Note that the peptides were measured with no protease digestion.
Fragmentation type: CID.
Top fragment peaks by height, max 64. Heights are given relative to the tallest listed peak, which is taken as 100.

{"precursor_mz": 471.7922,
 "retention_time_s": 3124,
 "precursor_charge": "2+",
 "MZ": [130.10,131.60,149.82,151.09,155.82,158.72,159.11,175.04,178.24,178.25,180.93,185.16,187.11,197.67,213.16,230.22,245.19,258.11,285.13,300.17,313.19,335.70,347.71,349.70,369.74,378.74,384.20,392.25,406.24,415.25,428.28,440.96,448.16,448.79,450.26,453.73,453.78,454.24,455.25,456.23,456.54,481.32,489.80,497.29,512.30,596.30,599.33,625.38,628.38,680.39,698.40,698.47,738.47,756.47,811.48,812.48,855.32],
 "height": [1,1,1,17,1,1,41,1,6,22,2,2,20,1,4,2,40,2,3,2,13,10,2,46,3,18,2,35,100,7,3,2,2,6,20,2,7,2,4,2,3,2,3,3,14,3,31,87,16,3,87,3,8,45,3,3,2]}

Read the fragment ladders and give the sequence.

The neutral mass calculated from the precursor m/z 471.7922 and charge 2+ is 941.570 Da.

Reading the y ions from the C-terminus, with water plus a proton (19.018) as the start:
y2 245.19: +226.17 = a mass that would fit L/I + L/I
y4 481.32: +236.13 = a gap (could be H + V, in either order)
y5 628.38: +147.06 = F
y6 756.47: +128.09 = K
Remainder from the last y ion to MH+: 186.11 = a gap (could be S + V, in either order)

b series, N-terminal end first, starting from the mass of a proton (1.007):
b2 187.11: +186.10 = a gap (could be S + V, in either order)
b 599.33: +412.22 = an unassigned stretch
b 698.40: +99.07 = V
b 811.48: +113.08 = L/I
Remaining mass between the last b ion and MH+ - H2O: 113.09 = L/I

From b 599.33, y 481.32 and the neutral mass: 137.07 = H

Putting the steps together: <gap 186.10>KFHVLL. This is not a full sequence. Each L may be isoleucine.

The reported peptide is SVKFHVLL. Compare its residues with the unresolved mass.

186.10 Da is SV, whose residues add up to 186.100.
Peptide mass: 941.570 Da (calculated).

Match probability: 99%
Peaks accounted for:
b7++ 406.24
b6 698.40
b6++ 349.70
y6 756.47
a2 159.11
y2 245.19
b5 599.33
b2 187.11
y6++ 378.74
y5 628.38
internal-VKFH 512.30
internal-VL 213.16
b6-H2O 680.39
y7++ 428.28
internal-FHVL 497.29
internal-FH 285.13
b7 811.48
b5++ 300.17
y4 481.32
internal-FHV 384.20
internal-VL-CO 185.16